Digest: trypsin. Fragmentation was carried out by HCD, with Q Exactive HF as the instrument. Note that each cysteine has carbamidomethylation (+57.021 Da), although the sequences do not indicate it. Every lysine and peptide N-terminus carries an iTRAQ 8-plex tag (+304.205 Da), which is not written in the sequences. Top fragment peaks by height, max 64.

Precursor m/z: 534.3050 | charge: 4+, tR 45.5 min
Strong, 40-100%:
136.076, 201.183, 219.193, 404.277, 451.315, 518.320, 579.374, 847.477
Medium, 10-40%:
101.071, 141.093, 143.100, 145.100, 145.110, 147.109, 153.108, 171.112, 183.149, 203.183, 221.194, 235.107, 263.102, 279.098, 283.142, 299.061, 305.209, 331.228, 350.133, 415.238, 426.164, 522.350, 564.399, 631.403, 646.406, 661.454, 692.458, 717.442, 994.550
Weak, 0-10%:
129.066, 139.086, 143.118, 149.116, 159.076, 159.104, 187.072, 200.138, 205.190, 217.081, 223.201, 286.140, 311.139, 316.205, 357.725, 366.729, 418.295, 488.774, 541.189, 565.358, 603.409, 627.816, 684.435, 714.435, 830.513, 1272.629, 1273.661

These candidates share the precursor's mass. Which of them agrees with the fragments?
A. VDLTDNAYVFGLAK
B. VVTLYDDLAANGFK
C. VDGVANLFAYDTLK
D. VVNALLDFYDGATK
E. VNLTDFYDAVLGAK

Selected: E, VNLTDFYDAVLGAK. b and y ions matched to peaks: 4 for A, 2 for B, 3 for C, 2 for D and 10 for E.

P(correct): 0.99
Peak labels:
ion	m/z
internal-GA-CO	101.071
internal-GA	129.066
Y immonium	136.076
internal-AV-CO	143.118
internal-DA-CO	159.076
internal-AV	171.112
internal-DA	187.072
internal-TD	217.081
internal-DF-CO	235.107
internal-DF	263.102
internal-YD	279.098
internal-FY-CO	283.142
internal-DAV	286.140
cleaved tag	305.209
internal-FY	311.139
internal-YDA	350.133
b1	404.277
internal-DFY	426.164
y1	451.315
b2	518.320
y2	522.350
internal-DFYD	541.189
y3	579.374
a3	603.409
b3	631.403
y4	692.458
b4-H2O	714.435
b5	847.477
b6	994.550
b8	1272.629